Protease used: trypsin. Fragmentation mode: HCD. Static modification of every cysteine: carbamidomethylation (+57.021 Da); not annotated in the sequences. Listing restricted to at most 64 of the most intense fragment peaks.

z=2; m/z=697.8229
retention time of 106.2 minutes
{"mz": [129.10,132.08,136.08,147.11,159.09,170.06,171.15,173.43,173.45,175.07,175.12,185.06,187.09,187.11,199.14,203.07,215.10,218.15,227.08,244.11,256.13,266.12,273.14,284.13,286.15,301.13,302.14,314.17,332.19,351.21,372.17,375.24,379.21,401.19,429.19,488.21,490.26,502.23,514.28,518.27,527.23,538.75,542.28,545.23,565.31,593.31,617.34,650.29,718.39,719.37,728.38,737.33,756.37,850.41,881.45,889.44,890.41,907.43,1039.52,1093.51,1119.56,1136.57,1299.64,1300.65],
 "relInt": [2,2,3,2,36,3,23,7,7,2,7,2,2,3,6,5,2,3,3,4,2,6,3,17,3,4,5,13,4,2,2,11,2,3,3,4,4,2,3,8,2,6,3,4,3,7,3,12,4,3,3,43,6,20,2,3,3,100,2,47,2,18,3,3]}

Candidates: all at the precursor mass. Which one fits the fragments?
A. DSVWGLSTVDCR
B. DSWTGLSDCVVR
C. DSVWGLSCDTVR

Option: C; peptide: DSVWGLSCDTVR.

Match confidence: 0.99
Labelled peaks: 159.09 is immonium W; 175.07 is a2; 175.12 is y1; 185.06 is b2-18; 187.11 is int(SV); 203.07 is b2; 244.11 is int(WG); 284.13 is b3-18; 286.15 is int(VW); 302.14 is b3; 375.24 is y3; 488.21 is b4; 490.26 is y4; 527.23 is b5-18; 538.75 is y9-17(2+); 545.23 is b5; 650.29 is y5; 737.33 is y6; 850.41 is y7; 890.41 is y8-17; 907.43 is y8; 1093.51 is y9
Further peaks fit a co-eluting peptide: VVDVIGAHYPGTYTVWNAK (3+, m/z 697.36): 147.11 is y1; 199.14 is b2; 218.15 is y2; 314.17 is b3; 332.19 is y3; 518.27 is y4; 617.34 is y5; 718.39 is y6; 881.45 is y7; 1039.52 is y9; 1136.57 is y10; 1299.64 is y11